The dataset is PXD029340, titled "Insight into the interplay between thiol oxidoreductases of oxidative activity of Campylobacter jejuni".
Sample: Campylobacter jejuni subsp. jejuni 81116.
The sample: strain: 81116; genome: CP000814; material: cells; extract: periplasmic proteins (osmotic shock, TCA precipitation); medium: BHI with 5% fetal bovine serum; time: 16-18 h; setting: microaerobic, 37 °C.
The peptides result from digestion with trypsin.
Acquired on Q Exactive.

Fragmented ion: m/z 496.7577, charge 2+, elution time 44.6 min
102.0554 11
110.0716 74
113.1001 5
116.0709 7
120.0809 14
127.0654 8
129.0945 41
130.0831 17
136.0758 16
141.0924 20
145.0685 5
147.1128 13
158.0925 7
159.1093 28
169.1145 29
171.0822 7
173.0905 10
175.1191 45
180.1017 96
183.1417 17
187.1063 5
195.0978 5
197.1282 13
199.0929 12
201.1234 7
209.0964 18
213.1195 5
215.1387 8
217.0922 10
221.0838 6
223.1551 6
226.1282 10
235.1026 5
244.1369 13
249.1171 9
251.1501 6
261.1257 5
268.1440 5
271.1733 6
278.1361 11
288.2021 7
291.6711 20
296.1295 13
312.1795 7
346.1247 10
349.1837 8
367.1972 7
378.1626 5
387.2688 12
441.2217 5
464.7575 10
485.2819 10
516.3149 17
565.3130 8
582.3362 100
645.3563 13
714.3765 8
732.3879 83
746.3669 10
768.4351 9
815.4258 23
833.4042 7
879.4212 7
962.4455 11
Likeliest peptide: LM(+15.99)SEEVLR
Est. probability: 0.99
Elemental formula: C41H73N11O15S | Theoretical neutral mass: 991.5008 Da | Precursor error: +0.0 ppm | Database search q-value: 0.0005 | Precursor neutral mass: 991.501 Da | Order taken from the database: none
Annotated peaks:
102.0554 11 imm(E)
110.0716 74 n/a
113.1001 5 n/a
116.0709 7 n/a
120.0809 14 n/a
127.0654 8 n/a
129.0945 41 n/a
130.0831 17 n/a
136.0758 16 n/a
141.0924 20 n/a
145.0685 5 n/a
147.1128 13 n/a
158.0925 7 y1-NH3+
159.1093 28 n/a
169.1145 29 n/a
171.0822 7 n/a
173.0905 10 n/a
175.1191 45 y1+
180.1017 96 n/a
183.1417 17 n/a
187.1063 5 n/a
195.0978 5 n/a
197.1282 13 b2-CH4SO+
199.0929 12 n/a
201.1234 7 n/a
209.0964 18 n/a
213.1195 5 n/a
215.1387 8 n/a
217.0922 10 n/a
221.0838 6 n/a
223.1551 6 n/a
226.1282 10 n/a
235.1026 5 n/a
244.1369 13 n/a
249.1171 9 n/a
251.1501 6 n/a
261.1257 5 b2+
268.1440 5 n/a
271.1733 6 y2-NH3+
278.1361 11 n/a
288.2021 7 y2+
291.6711 20 n/a
296.1295 13 n/a
312.1795 7 n/a
346.1247 10 internal SEE
349.1837 8 n/a
367.1972 7 n/a
378.1626 5 n/a
387.2688 12 y3+
441.2217 5 n/a
464.7575 10 prec-CH4SO++
485.2819 10 n/a
516.3149 17 y4+
565.3130 8 n/a
582.3362 100 n/a
645.3563 13 y5+
714.3765 8 y6-H2O+
732.3879 83 y6+
746.3669 10 n/a
768.4351 9 n/a
815.4258 23 y7-CH4SO+
833.4042 7 n/a
879.4212 7 y7+
962.4455 11 n/a